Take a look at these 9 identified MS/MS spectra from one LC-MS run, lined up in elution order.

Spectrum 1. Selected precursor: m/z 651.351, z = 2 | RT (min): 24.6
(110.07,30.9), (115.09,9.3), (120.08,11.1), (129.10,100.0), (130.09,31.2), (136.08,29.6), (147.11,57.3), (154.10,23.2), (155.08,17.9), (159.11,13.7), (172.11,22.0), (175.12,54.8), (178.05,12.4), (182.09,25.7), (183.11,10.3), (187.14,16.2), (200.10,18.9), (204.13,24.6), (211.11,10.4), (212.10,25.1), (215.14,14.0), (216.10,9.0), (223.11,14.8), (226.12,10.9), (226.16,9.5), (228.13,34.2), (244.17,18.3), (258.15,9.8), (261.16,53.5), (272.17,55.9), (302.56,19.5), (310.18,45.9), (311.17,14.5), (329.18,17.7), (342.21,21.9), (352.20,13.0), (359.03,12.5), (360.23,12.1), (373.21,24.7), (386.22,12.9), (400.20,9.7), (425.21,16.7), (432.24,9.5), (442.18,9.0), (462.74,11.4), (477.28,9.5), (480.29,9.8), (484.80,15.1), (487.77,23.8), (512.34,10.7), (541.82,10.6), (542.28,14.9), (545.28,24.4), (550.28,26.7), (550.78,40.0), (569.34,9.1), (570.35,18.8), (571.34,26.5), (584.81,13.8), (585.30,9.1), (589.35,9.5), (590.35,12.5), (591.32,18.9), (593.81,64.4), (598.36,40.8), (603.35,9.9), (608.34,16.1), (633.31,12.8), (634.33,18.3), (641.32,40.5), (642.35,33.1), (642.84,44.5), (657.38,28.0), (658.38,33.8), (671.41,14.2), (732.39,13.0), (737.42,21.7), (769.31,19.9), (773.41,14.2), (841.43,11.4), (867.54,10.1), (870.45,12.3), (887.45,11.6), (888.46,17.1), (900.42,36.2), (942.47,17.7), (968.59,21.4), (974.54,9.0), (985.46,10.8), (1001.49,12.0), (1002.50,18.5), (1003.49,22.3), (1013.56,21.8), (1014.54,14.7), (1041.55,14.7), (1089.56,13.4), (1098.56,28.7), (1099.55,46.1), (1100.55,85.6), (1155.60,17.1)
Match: QFRPSGPATVGGK (99%)
Chemical formula: C57H92N18O17; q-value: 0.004
Labelled peaks: immonium F 120.08 | y1-H2O 129.10 | y1-NH3 130.09 | y1 147.11 | y2 204.13 | y6-NH3(2+) 258.15 | y3 261.16 | y4 360.23 | b3 432.24 | b9-H2O(2+) 462.74 | p-H2O(2+) 642.35 | p-NH3(2+) 642.84 | y9 773.41 | b8 841.43 | b9 942.47 | a10 1013.56 | b10 1041.55 | b11 1098.56 | b12 1155.60

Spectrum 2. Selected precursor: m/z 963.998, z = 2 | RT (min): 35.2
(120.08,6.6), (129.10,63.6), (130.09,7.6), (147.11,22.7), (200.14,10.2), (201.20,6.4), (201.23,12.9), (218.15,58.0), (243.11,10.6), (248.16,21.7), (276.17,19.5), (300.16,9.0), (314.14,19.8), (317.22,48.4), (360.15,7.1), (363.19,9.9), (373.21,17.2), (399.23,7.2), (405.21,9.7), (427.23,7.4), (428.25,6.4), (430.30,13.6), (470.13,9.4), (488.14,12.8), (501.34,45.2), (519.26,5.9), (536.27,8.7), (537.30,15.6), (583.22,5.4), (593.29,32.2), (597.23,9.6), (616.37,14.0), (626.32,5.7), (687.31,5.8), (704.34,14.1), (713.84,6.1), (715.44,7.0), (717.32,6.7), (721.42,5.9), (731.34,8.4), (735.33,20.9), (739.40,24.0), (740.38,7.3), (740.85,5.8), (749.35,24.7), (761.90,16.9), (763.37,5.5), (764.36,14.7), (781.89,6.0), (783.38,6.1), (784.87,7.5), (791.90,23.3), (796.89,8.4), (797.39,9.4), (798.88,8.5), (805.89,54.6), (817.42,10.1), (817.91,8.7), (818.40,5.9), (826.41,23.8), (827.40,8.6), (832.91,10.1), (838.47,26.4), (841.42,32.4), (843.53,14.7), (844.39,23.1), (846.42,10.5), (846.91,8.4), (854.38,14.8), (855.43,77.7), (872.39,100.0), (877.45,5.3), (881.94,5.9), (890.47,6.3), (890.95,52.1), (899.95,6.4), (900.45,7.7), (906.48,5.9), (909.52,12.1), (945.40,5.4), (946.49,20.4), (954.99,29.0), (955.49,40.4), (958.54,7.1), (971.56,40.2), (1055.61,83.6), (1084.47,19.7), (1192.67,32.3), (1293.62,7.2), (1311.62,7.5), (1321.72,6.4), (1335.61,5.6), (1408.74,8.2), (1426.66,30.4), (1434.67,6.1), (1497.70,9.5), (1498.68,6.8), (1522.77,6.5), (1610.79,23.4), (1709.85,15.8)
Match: FKENSEHPDKVDALVAK (99%)
Chemical formula: C85H135N23O28; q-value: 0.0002
Labelled peaks: immonium F 120.08 | y1-H2O 129.10 | y1-NH3 130.09 | y1 147.11 | y2-H2O 200.14 | y2 218.15 | b2 276.17 | internal DAL 300.16 | y3 317.22 | internal VDAL 399.23 | b3 405.21 | y4 430.30 | y5 501.34 | b4 519.26 | y6 616.37 | internal PDKVDA 626.32 | b12(2+) 713.84 | y7 715.44 | b6-H2O 717.32 | b6 735.33 | b13(2+) 749.35 | y14(2+) 761.90 | b14-H2O(2+) 796.89 | b14-NH3(2+) 797.39 | b14(2+) 805.89 | y15-NH3(2+) 817.91 | y15(2+) 826.41 | y8 843.53 | b15-H2O(2+) 846.42 | b15-NH3(2+) 846.91 | b7-H2O 854.38 | b15(2+) 855.43 | b7 872.39 | b16-H2O(2+) 881.94 | y16(2+) 890.47 | b16(2+) 890.95 | p-H2O(2+) 954.99 | p-NH3(2+) 955.49 | y10 1055.61 | b9 1084.47 | y11 1192.67 | b11-H2O 1293.62 | b11 1311.62 | y12 1321.72 | y13 1408.74 | b12 1426.66 | b13 1497.70 | y14 1522.77 | b14 1610.79 | b15 1709.85

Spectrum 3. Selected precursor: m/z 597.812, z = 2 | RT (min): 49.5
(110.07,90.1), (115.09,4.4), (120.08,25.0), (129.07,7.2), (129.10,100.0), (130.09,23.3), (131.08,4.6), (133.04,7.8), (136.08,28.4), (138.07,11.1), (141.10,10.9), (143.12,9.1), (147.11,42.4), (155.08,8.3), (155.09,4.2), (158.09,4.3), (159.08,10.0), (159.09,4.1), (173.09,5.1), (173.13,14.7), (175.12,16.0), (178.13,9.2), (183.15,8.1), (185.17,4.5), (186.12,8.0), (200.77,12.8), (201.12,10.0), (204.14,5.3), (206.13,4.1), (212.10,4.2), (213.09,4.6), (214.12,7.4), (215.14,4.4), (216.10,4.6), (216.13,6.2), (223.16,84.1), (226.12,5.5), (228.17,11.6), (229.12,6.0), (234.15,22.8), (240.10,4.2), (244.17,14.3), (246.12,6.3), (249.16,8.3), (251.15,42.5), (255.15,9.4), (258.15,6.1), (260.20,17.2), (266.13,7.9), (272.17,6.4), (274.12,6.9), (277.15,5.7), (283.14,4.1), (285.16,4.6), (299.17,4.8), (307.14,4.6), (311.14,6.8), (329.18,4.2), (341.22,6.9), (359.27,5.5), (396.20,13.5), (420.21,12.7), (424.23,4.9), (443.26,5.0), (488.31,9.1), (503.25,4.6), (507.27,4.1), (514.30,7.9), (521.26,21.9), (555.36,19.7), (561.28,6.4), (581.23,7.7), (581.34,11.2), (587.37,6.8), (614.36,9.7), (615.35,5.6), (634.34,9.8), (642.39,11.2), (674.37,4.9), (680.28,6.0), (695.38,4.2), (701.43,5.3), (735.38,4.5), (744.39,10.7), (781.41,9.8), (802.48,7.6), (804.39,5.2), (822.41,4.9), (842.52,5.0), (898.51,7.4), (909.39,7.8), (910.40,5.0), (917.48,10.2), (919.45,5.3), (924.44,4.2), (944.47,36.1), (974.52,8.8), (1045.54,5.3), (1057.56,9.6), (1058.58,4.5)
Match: HIYFITGESK (99%)
Chemical formula: C56H83N13O16; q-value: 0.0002
Labelled peaks: immonium H 110.07 | immonium F 120.08 | y1-H2O 129.10 | y1-NH3 130.09 | internal TG-CO 131.08 | immonium Y 136.08 | y1 147.11 | internal TG 159.08 | internal IT 215.14 | y2-H2O 216.13 | a2 223.16 | y2 234.15 | internal IY-CO 249.16 | b2 251.15 | internal IY 277.15 | internal YF-CO 283.14 | internal YF 311.14 | b3-H2O 396.20 | y4 420.21 | internal IYF 424.23 | y5-H2O 503.25 | y5 521.26 | b4 561.28 | y6 634.34 | b5 674.37 | y7 781.41 | y8 944.47 | y9 1057.56

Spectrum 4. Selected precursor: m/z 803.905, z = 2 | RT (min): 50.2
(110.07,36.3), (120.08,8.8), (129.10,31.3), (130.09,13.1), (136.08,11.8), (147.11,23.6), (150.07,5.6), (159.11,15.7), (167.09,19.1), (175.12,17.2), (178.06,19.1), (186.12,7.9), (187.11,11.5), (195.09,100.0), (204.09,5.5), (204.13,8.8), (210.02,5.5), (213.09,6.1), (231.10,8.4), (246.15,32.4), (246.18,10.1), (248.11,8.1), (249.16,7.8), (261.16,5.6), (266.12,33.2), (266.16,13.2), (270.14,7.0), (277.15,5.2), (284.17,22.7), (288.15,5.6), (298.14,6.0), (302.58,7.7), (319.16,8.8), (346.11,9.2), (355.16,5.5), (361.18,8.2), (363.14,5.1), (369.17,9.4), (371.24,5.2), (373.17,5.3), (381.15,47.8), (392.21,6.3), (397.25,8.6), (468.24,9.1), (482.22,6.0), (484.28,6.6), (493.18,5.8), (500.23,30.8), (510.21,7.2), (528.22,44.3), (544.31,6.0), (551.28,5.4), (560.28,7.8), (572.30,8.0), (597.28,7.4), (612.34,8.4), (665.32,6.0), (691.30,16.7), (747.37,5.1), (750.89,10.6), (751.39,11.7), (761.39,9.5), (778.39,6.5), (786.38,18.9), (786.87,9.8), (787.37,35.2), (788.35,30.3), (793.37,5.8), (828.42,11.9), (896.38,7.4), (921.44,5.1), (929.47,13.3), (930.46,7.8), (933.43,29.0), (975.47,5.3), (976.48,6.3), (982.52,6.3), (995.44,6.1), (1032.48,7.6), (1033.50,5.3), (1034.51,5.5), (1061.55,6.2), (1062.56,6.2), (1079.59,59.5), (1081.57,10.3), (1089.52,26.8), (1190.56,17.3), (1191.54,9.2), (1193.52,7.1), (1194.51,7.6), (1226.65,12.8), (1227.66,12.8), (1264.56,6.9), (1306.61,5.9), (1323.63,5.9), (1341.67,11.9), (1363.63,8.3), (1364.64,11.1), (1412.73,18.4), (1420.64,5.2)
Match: GHADFPAEAVQSIHK (99%)
Chemical formula: C71H107N21O22; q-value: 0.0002
Labelled peaks: immonium H 110.07 | immonium F 120.08 | y1-H2O 129.10 | y1-NH3 130.09 | y1 147.11 | a2 167.09 | b2 195.09 | b3-H2O 248.11 | b3 266.12 | y2-H2O 266.16 | y2 284.17 | internal PAE 298.14 | b4-H2O 363.14 | internal PAEA 369.17 | b4 381.15 | y4 484.28 | a5 500.23 | b5-H2O 510.21 | b5 528.22 | y5 612.34 | b9 896.38 | y9 982.52 | b10 995.44 | y10-NH3 1062.56 | y10 1079.59 | b12-NH3 1193.52 | y11 1226.65 | y11 isotope 1227.66 | b13-NH3 1306.61 | b13 1323.63 | y12 1341.67 | y13 1412.73

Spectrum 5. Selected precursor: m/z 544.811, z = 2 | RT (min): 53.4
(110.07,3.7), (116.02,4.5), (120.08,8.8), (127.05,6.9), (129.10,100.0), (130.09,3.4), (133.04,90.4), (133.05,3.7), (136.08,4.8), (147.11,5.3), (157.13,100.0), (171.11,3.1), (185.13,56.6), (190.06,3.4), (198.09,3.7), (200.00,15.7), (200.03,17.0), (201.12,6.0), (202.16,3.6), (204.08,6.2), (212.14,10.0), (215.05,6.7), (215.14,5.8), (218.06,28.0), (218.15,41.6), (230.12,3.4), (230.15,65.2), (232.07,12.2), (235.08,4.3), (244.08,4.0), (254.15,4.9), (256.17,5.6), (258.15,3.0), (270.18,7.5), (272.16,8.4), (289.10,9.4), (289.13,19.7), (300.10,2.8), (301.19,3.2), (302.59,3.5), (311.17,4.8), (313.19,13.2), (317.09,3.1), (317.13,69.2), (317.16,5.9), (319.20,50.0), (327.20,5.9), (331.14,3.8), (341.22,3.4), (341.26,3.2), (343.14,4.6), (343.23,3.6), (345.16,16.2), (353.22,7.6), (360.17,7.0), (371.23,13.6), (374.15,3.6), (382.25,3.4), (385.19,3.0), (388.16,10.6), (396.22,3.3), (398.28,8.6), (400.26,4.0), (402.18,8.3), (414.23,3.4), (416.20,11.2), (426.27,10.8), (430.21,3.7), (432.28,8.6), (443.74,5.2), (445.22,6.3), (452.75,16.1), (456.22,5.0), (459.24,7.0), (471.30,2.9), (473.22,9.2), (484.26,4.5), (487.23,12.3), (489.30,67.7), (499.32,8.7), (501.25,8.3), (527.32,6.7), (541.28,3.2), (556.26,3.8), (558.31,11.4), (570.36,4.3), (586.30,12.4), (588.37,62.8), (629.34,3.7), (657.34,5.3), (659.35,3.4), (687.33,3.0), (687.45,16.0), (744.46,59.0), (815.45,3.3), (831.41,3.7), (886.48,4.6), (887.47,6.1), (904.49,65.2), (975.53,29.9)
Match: LAC(cam)GVVGITKA (99%)
Chemical formula: C47H85N13O14S; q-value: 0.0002
Labelled peaks: immonium C(cam) 133.04 | a2 157.13 | internal GI 171.11 | b2 185.13 | internal C(cam)G-CO 190.06 | y2-NH3 201.12 | internal TK-CO 202.16 | internal AC(cam)-CO 204.08 | internal TK-H2O 212.14 | internal IT 215.14 | internal C(cam)G 218.06 | y2 218.15 | internal TK 230.15 | internal AC(cam) 232.07 | internal GIT-H2O 254.15 | internal GVV 256.17 | internal VGI 270.18 | internal GIT 272.16 | internal AC(cam)G 289.10 | y3-H2O 301.19 | internal GVVG 313.19 | internal C(cam)GV 317.13 | a3 317.16 | y3 319.20 | internal ITK 343.23 | b3 345.16 | internal VGIT 371.23 | internal GITK 400.26 | b4 402.18 | internal C(cam)GVV 416.20 | y4 432.28 | y9-H2O(2+) 443.74 | y9(2+) 452.75 | y5-H2O 471.30 | y5 489.30 | b5 501.25 | y6-H2O 570.36 | y6 588.37 | a7 629.34 | b7 657.34 | y7 687.45 | y8 744.46 | y9-H2O 886.48 | y9-NH3 887.47 | y9 904.49 | y10 975.53

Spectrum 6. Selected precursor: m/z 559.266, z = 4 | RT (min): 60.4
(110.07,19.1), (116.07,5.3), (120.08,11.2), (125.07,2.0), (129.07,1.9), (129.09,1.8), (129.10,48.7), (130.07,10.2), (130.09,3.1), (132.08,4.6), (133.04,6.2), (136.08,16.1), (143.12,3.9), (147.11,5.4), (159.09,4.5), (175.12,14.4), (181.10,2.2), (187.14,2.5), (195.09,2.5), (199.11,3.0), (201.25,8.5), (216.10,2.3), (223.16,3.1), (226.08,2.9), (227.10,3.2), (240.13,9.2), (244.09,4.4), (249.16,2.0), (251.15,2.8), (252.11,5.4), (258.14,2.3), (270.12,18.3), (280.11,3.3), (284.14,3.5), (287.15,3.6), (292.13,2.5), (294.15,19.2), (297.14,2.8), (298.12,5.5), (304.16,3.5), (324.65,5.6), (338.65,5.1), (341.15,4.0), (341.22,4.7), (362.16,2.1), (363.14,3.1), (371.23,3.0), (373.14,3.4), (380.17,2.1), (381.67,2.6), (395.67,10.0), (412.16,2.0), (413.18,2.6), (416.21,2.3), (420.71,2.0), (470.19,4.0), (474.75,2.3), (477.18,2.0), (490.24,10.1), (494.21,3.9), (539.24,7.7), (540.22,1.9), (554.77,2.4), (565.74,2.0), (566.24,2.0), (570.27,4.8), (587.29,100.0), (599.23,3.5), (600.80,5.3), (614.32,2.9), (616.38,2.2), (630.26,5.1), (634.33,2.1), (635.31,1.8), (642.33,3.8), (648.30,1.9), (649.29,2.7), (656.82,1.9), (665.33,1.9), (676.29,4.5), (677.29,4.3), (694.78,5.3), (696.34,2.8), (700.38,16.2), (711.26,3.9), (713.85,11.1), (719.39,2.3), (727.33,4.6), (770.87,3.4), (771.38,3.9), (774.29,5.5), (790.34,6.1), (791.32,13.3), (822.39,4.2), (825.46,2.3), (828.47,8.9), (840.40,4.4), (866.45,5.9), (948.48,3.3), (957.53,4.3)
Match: QWNQHNPENEEKIPWER (99%)
Chemical formula: C98H140N30O31; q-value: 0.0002
Labelled peaks: immonium H 110.07 | immonium W 159.09 | y1 175.12 | internal PE-CO 199.11 | internal EN-CO 216.10 | internal EN-H2O 226.08 | internal PE 227.10 | internal EK-H2O 240.13 | internal EN 244.09 | internal HN 252.11 | internal EK 258.14 | internal PW 284.14 | a2 287.15 | y4(2+) 294.15 | b2-H2O 297.14 | b2-NH3 298.12 | y2 304.16 | b5-H2O(2+) 338.65 | internal NPE 341.15 | internal EKI 371.23 | internal ENE 373.14 | internal NQH 380.17 | b6-H2O(2+) 395.67 | b3-NH3 412.16 | internal PWE 413.18 | internal PENE 470.19 | y3 490.24 | internal NQHN 494.21 | b4-H2O 539.24 | b4-NH3 540.22 | p-H2O(4+) 554.77 | b9-H2O(2+) 565.74 | b9-NH3(2+) 566.24 | y4-NH3 570.27 | y4 587.29 | internal PENEE 599.23 | y9(2+) 600.80 | b10-H2O(2+) 630.26 | y10(2+) 665.33 | b5-H2O 676.29 | b5-NH3 677.29 | b11-H2O(2+) 694.78 | y5 700.38 | y11(2+) 713.85 | internal PENEEK 727.33 | y12(2+) 770.87 | b6-H2O 790.34 | b6-NH3 791.32 | y6 828.47

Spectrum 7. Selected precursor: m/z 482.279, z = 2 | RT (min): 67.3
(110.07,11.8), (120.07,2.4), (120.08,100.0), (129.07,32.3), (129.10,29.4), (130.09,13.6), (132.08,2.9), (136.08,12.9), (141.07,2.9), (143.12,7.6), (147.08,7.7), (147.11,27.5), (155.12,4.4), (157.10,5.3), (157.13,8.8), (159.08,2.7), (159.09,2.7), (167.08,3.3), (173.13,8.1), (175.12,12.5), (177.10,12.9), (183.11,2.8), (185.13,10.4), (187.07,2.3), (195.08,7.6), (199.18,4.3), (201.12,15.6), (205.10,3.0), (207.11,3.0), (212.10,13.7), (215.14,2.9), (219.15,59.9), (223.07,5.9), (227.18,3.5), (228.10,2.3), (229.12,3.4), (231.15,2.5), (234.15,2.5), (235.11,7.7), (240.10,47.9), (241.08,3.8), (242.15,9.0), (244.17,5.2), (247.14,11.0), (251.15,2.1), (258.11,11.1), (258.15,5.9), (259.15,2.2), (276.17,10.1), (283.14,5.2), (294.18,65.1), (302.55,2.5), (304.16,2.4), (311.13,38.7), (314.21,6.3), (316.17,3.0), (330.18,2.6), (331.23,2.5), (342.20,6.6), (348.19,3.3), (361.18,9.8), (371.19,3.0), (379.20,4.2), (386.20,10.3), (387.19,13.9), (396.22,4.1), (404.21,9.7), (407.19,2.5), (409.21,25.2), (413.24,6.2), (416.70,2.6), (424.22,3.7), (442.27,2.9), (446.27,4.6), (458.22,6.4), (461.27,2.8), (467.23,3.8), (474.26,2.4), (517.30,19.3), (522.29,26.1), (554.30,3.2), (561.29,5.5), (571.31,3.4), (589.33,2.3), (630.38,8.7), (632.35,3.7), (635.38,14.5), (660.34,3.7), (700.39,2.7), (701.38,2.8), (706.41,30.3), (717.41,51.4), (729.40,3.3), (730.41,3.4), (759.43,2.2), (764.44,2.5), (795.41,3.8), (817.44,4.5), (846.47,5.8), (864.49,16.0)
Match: VFSLLQEK (99%)
Chemical formula: C45H74N10O13; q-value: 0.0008
Labelled peaks: immonium F 120.08 | y1-H2O 129.10 | y1-NH3 130.09 | y1 147.11 | a2 219.15 | b2 247.14 | y2-H2O 258.15 | internal SLL 314.21 | b3-H2O 316.17 | internal FSL-H2O 330.18 | internal FSL 348.19 | internal LQE 371.19 | y3-H2O 386.20 | y3-NH3 387.19 | y3 404.21 | internal SLLQ 442.27 | internal FSLL 461.27 | y4 517.30 | y5 630.38 | y6-NH3 700.39 | y6 717.41 | b7 817.44 | y7-H2O 846.47 | y7 864.49

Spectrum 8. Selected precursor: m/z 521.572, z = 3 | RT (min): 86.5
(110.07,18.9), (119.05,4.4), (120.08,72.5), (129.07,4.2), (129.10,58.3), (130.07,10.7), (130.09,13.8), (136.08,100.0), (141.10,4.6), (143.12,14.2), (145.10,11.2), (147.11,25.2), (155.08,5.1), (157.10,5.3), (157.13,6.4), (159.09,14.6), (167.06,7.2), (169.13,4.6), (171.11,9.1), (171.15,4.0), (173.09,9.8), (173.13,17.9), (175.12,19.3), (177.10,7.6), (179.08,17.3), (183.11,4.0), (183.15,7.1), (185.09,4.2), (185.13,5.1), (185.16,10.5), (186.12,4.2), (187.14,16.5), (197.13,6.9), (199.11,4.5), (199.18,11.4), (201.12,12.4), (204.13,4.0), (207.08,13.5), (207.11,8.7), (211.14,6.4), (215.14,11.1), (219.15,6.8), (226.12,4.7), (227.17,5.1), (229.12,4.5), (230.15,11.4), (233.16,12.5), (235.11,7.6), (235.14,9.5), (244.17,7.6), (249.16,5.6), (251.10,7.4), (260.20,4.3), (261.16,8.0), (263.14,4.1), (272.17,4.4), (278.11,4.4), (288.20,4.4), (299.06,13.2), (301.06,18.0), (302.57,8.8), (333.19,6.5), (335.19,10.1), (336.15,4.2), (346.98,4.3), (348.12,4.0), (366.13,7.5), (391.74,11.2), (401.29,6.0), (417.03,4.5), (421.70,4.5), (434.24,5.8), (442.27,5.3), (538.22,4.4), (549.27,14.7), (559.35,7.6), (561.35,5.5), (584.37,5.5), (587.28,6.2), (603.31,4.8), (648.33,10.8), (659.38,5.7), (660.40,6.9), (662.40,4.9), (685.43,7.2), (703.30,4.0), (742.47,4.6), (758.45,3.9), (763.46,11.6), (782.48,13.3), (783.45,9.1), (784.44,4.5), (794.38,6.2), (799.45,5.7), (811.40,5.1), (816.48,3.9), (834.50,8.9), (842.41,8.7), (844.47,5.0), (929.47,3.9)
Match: TAYSDVDYVDTWK (99%)
Chemical formula: C71H99N15O25; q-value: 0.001
Labelled peaks: y1-H2O 129.10 | y1-NH3 130.09 | immonium Y 136.08 | a2 145.10 | y1 147.11 | b2-H2O 155.08 | immonium W 159.09 | b2 173.09 | y2 333.19 | b3 336.15 | internal YSD-H2O 348.12 | internal YSD 366.13 | y3 434.24 | b5 538.22 | y4 549.27 | y5 648.33 | y6-NH3 794.38 | y6 811.40

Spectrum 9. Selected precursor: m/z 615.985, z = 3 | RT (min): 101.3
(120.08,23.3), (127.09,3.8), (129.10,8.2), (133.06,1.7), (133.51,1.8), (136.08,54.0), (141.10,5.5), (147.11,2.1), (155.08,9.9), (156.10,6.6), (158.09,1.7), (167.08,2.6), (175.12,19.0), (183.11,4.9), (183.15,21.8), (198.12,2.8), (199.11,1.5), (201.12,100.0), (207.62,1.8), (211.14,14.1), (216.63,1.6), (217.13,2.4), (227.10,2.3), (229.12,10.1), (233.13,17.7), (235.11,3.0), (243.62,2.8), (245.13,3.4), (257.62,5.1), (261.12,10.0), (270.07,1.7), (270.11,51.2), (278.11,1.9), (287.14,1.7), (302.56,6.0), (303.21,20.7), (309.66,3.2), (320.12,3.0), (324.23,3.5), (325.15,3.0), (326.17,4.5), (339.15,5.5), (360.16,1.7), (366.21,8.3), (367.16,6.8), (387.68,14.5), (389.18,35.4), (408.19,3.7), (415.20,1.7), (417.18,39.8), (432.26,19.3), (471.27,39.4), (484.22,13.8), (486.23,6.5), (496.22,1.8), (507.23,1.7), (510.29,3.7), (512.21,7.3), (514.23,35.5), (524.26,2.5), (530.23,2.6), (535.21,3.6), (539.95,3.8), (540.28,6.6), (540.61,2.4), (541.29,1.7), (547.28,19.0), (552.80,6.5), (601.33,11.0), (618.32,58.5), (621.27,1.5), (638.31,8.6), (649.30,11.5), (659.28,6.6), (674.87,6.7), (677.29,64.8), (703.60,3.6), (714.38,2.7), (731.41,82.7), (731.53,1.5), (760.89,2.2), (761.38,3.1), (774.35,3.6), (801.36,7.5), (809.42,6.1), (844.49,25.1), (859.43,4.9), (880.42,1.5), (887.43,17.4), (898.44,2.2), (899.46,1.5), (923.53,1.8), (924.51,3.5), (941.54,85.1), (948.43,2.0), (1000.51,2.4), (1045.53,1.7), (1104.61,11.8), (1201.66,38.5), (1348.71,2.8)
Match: DIPGDFPYPIIADEKR (99%)
Chemical formula: C85H128N20O26; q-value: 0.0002
Labelled peaks: immonium F 120.08 | internal PG-CO 127.09 | immonium Y 136.08 | internal PG 155.08 | y1-NH3 158.09 | y1 175.12 | internal IP-CO 183.15 | a2 201.12 | y3-H2O(2+) 207.62 | internal IP 211.14 | y3(2+) 216.63 | internal FP-CO 217.13 | b2 229.12 | internal PY-CO 233.13 | internal FP 245.13 | internal PY 261.12 | internal PGD 270.11 | y2 303.21 | y5(2+) 309.66 | internal GDF 320.12 | internal PII 324.23 | b3 326.17 | internal DFP 360.16 | y6(2+) 366.21 | internal FPY 408.19 | internal PGDF 417.18 | y3 432.26 | y8(2+) 471.27 | internal PIIAD 510.29 | internal PGDFP 514.23 | y14(3+) 539.95 | y14(3+) isotope 540.28 | y4 547.28 | y9(2+) 552.80 | y10(2+) 601.33 | y5 618.32 | y11(2+) 674.87 | internal PGDFPY 677.29 | y6-NH3 714.38 | y6 731.41 | y13(2+) 760.89 | y13(2+) isotope 761.38 | y14(2+) 809.42 | y7 844.49 | y8-H2O 923.53 | y8 941.54 | y9 1104.61 | y10 1201.66 | y11 1348.71

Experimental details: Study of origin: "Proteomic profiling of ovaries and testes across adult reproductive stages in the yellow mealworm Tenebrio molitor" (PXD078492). Taxon: Tenebrio molitor. Sample conditions: material: ovary; time: 1 days post-eclosion. The digesting enzyme was trypsin. Precursors were fragmented using HCD; instrument: Q Exactive HF.